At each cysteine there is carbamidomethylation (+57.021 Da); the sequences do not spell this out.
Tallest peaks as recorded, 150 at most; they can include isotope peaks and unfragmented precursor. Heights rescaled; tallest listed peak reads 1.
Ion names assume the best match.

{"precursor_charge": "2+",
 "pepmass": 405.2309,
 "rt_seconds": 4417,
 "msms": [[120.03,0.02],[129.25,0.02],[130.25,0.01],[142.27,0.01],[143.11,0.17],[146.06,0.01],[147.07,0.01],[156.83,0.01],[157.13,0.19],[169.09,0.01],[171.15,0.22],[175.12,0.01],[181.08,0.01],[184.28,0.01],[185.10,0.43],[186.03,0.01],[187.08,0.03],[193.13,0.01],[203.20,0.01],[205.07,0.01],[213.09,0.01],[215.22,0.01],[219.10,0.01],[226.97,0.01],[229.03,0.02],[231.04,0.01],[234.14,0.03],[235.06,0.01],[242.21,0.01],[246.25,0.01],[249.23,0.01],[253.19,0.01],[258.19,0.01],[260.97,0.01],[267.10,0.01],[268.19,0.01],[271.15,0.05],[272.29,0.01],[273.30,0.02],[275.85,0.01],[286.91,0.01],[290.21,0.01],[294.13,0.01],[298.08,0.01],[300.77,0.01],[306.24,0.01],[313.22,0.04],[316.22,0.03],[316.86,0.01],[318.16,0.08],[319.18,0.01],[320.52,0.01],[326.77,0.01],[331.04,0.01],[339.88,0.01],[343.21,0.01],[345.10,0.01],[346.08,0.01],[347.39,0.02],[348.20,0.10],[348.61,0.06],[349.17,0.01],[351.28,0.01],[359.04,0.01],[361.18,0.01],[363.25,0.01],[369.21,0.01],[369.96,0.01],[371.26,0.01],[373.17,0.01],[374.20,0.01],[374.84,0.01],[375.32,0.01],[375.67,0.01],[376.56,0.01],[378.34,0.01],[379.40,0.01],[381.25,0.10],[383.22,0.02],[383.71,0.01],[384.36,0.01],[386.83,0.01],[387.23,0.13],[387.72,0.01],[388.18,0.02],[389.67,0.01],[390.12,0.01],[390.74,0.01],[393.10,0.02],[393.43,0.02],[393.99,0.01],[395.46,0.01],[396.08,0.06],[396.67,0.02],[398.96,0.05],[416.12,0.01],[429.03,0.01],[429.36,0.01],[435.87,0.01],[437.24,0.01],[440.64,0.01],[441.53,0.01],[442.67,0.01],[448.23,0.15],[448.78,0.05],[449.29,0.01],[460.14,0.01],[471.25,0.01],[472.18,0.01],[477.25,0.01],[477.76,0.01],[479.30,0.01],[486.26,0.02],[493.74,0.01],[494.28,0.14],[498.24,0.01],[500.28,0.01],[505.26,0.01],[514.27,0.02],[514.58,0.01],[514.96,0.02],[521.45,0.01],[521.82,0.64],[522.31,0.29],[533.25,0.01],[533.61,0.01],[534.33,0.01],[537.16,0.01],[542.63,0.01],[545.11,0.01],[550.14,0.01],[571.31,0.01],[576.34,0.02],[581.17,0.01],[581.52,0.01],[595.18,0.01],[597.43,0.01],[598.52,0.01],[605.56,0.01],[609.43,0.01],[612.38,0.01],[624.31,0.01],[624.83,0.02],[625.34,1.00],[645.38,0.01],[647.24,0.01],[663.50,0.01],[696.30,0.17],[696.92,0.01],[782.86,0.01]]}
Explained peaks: 625.34 [y5]; 185.10 [b2]; 157.13 [a2]; 696.30 [y6]; 494.28 [y4]; 381.25 [y3]; 348.61 [y6(2+)]; 313.22 [y5(2+)]; 234.14 [y2]; 316.22 [b3]; 576.34 [b5]; 120.03 [immonium F]
Peptide: LAMLFSK
Reliability: 0.98
Elemental formula: C38H64N8O9S
Precursor mass error: -5.5 ppm
Backbone bonds with an ion: 5 of 6
Precursor neutral mass: 808.447 Da

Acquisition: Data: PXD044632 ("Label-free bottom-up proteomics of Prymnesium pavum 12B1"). Derived from Prymnesium parvum. Proteins were digested with trypsin. Fragmentation was carried out by CID, with Orbitrap Fusion as the instrument. The fragment scans are low resolution (about ±0.5 m/z).